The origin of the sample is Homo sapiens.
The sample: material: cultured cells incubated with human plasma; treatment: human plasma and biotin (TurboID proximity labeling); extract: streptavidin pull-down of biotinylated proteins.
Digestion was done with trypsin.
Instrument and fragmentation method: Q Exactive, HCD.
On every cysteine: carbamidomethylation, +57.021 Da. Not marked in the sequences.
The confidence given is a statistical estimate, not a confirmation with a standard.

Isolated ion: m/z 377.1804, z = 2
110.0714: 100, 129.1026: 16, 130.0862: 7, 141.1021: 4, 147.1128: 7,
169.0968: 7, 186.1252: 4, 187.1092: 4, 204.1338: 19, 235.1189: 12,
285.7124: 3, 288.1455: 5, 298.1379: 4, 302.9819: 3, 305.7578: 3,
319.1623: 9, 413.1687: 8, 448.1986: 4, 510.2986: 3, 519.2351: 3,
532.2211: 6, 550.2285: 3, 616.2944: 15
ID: HPGDAEK
Estimated confidence: 0.65
Not ruled out: HPDADAK, 0.25
More than one sequence is compatible with the scan.
Fragment assignments, taking the likeliest candidate:
ion	m/z
immonium H	110.0714
y1-H2O	129.1026
y6	616.2944
b2	235.1189
y1-NH3	130.0862
y1	147.1128
y5	519.2351